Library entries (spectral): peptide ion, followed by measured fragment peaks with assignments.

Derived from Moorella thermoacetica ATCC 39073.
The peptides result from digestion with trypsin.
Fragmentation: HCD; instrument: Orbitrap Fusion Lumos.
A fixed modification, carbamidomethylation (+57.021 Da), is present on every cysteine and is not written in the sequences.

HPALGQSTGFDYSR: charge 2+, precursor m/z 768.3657
110.072  360 imm. H | 136.076  60 imm. Y | 141.102  136 int(PA-CO)
169.097  269 int(PA) | 175.119  198 y(1) | 178.250  67
235.119  843 b(2) | 244.166  72 | 245.124  46 y(2)-NH3
282.182  116 int(PAL) | 288.146  757 b(3)-H2O | 288.202  446
306.157  67 b(3) | 411.222  46 | 412.225  51
425.215  454 y(3) | 526.348  45 | 601.368  102
638.402  123 | 670.389  183 | 699.834  111 y(13)(2+)
700.339  117 y(13)(2+) iso1 | 702.398  168 | 744.333  104 y(6)
750.351  53 | 750.851  69 | 759.361  870 p-H2O(2+)
759.862  999 p-H2O(2+) iso1 | 845.377  99 y(7) | 932.409  215 y(8)
1013.504  47 | 1014.505  51 | 1060.477  69 y(9)
1093.505  151 b(11)-H2O | 1100.468  52 y(10)-NH3 | 1117.492  417 y(10)
1230.578  445 y(11) | 1301.613  439 y(12) | 1398.666  253 y(13)
1399.664  259 y(13) iso1
Probability correct: 99%

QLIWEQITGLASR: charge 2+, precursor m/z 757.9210
128.952  32 | 159.092  198 imm. W | 169.133  25
175.120  54 y(1) | 178.244  109 | 196.145  115
197.129  164 | 214.155  366 a(2) | 224.139  185 b(2)-H2O
225.123  34 b(2)-NH3 | 242.150  339 b(2) | 262.150  44 y(2)
272.176  31 int(IW-CO) | 288.135  26 int(WE-CO) | 299.103  33
300.172  64 int(IW) | 316.129  69 int(WE) | 333.189  72 y(3)
337.224  98 b(3)-H2O | 338.208  49 b(3)-NH3 | 355.234  230 b(3)
444.187  70 int(WEQ) | 503.293  137 y(5) | 524.287  93 b(4)-NH3
557.274  29 int(IWEQ) | 604.342  310 y(6) | 653.334  35 b(5)-NH3
717.426  248 y(7) | 748.915  236 p-H2O(2+) | 827.473  30 y(8)-H2O
828.457  60 y(8)-NH3 | 845.484  449 y(8) | 956.520  56 y(9)-H2O
957.499  28 y(9)-NH3 | 974.527  576 y(9) | 1142.598  34 y(10)-H2O
1143.593  36 y(10)-H2O iso1 | 1160.607  999 y(10) | 1273.691  497 y(11)
1386.784  27 y(12)
Probability correct: 99%

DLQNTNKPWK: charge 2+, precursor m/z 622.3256
129.103  350 y(1)-H2O | 130.087  125 y(1)-NH3 | 136.076  138
147.113  281 y(1) | 157.134  140 | 159.092  140 imm. W
175.119  244 | 185.129  377 | 201.124  395 a(2)
226.119  98 | 229.119  97 b(2) | 262.140  95
265.118  63 | 284.140  97 | 292.165  127
310.176  999 | 314.171  615 | 333.192  63 y(2)
344.170  117 | 345.175  168 | 403.205  64
421.209  368 | 430.245  191 y(3) | 439.220  239
449.240  129 | 477.235  101 | 493.242  123
499.758  67 y(8)-NH3(2+) | 510.256  320 | 604.273  220
605.243  95 | 615.285  187 | 679.282  135
714.354  173 | 718.362  98 | 778.352  118
817.433  107 | 877.418  87 | 887.474  107 y(7)
998.507  64 y(8)-NH3
Probability correct: 99%

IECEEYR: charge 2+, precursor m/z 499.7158
110.072  511 | 120.081  851 | 129.103  561
130.087  335 | 136.076  600 imm. Y | 147.113  566
175.119  741 y(1) | 177.103  241 | 205.098  185
215.139  369 a(2) | 226.119  177 | 232.106  630
243.134  173 b(2) | 244.166  173 | 246.104  414
249.160  392 | 253.093  240 | 274.614  297
338.183  219 y(2) | 361.185  205 | 405.662  263
460.253  200 | 490.743  321 | 554.306  303
572.317  263 | 596.268  206 y(4) | 657.332  581
669.330  312 | 676.328  213 | 685.399  245
721.331  389 | 756.297  999 y(5) | 772.395  183
794.368  231 | 799.336  183 | 800.427  371
820.393  289 | 850.519  186 | 851.371  452
885.344  655 y(6)
Probability correct: 99%